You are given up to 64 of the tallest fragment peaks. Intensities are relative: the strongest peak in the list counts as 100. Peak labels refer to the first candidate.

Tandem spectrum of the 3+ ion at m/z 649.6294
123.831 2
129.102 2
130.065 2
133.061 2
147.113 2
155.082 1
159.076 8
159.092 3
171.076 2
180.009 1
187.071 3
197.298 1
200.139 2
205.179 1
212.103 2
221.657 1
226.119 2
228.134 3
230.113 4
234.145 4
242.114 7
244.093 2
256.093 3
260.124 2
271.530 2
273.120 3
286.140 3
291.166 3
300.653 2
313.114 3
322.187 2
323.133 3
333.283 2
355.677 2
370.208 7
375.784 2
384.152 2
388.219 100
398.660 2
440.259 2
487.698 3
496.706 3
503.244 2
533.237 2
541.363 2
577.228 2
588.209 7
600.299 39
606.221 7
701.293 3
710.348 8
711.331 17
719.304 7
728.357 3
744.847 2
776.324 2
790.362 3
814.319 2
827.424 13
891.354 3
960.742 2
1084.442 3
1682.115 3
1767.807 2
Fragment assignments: 147.11 [y1 +K], 234.15 [y2 +S], 291.17 [y3 +G], 388.22 [y4 +P], 503.24 [y5 +D], 600.30 [y6 +P], 300.65 [y6²⁺], 728.36 [y7 +Q], 827.42 [y8 +V], 187.07 [b2 +DA], 244.09 [b3 +G], 606.22 [b7], 719.30 [b8 +I], 776.32 [b9 +G], 891.35 [b10 +D], 129.10 [y1-H2O], 370.21 [y4-H2O], 710.35 [y7-H2O], 711.33 [y7-NH3], 355.68 [y7-H2O²⁺], 313.11 [b4-H2O], 588.21 [b7-H2O], 701.29 [b8-H2O], 159.08 [a2], 155.08 [PG internal], 200.14 [QV-CO internal], 212.10 [TQ-H2O internal], 226.12 [QP internal], 228.13 [QV internal], 230.11 [TQ internal], 242.11 [PGS internal], 286.14 [IGD internal]
Best candidate: DAGSM[+15.9949]GAIGDTQVQPDPGSK, probability 0.99
Modified residues: oxidation on M5
Elemental formula: C78H127N23O33S
Error: -1.2 ppm
Bonds covered: 14 of 19
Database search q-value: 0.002
From protein: Copper-binding protein (THSYN_08140, A0A2K8U5R4)
Protein positions: 103-122
Stretches of unproven order: D1-A2, S4-A7, T11-Q12

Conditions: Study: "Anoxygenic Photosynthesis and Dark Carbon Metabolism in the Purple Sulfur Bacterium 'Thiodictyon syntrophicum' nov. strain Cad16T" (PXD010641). This sample is of Candidatus Thiodictyon syntrophicum str. Cad16 origin. Sample details: strain: Cad16T; genome: GCA_002813775.1; material: cells from in situ dialysis bag culture; medium: autotrophic Pfennig's medium II; setting: Lake Cadagno chemocline, in situ. enzyme=trypsin. Setup: Q Exactive, HCD.